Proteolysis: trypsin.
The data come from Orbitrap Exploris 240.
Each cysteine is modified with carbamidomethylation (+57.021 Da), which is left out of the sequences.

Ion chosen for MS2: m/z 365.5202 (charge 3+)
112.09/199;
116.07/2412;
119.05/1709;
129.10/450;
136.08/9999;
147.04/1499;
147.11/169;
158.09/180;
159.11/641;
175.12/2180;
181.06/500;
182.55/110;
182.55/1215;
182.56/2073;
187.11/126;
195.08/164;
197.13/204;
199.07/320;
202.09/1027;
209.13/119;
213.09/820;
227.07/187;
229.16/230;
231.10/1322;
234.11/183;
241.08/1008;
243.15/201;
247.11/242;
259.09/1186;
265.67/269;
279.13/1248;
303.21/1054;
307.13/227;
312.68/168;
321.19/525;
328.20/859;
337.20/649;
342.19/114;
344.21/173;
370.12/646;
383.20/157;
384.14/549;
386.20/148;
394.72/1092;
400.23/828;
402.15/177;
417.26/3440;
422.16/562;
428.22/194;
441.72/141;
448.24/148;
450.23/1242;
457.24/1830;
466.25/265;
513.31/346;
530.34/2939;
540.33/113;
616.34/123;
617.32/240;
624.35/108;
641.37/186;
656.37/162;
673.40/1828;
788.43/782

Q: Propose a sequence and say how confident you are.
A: YE(me)DE(me)INKR [fairly high]

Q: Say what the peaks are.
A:
mz,ion
175.12,y1
303.21,y2
417.26,y3
209.13,y3++
530.34,y4
265.67,y4++
673.40,y5
337.20,y5++
788.43,y6
394.72,y6++
466.25,y7++
307.13,b2
422.16,b3
158.09,y1-NH3
400.23,y3-NH3
513.31,y4-NH3
656.37,y5-NH3
328.20,y5-H2O++
386.20,y6-NH3++
457.24,y7-H2O++
279.13,a2
231.10,internal E(me)D-CO
241.08,internal E(me)D-H2O
243.15,internal NK
259.09,internal E(me)D
384.14,internal E(me)DE(me)-H2O
402.15,internal E(me)DE(me)
112.09,immonium R-NH3
136.08,immonium Y

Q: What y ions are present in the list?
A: y1, y2, y3, y4, y5, y6 and y7.